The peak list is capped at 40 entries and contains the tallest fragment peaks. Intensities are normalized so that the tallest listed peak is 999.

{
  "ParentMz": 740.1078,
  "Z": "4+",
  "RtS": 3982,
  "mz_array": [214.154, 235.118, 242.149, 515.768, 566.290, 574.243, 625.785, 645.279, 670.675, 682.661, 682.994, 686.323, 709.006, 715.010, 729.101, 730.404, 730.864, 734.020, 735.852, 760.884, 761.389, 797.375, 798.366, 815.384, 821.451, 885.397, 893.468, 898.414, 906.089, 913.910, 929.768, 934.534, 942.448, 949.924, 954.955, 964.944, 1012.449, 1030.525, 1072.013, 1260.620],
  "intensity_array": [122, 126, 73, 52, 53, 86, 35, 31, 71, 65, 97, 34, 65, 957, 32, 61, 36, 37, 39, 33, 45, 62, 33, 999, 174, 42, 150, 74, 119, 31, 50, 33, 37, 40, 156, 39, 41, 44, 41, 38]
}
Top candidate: [Carbamidomethyl]-LATDKNDPHLC[Carbamidomethyl]DFIETHYLNEQVK [85%] / anything else [15%]
Modifications: carbamidomethylation on the N-terminus and carbamidomethylation on C11; Elemental formula: C129H197N35O43S; Monoisotopic mass: 2956.4025 Da; Matched intensity: 80%; Backbone bonds with an ion: 12 of 23; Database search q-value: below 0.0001; From protein: Ferritin heavy chain (FTH1, P02794); Protein positions: 121-144; Organism: Homo sapiens; Neutral mass: 2956.402 Da; Residues whose order the peaks leave open: T3-D7, C11-D12, F13-I14, L19-K24
Ion assignments: b7+ 815.38, y17+++ 715.01, y15++ 954.96, y7+ 893.47, internal-PH 235.12, a2+ 214.15, y22+++ 906.09, y16+++ 13C 682.99, y14++ 898.41, b2+ 242.15, y16+++ 682.66, b7-H2O+ 797.38, y6+ 730.40, y9++ 566.29, y8++ 515.77, y23+++ 929.77, y12++ 13C 761.39, y8+ 1030.53, y17++ 1072.01, parent-NH3++++ 735.85, y10+ 1260.62, y12++ 760.88, b15++ 913.91

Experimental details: Species: Homo sapiens. Enzyme used for proteolysis: trypsin. Instrument: Orbitrap Fusion Lumos (fragmentation by HCD).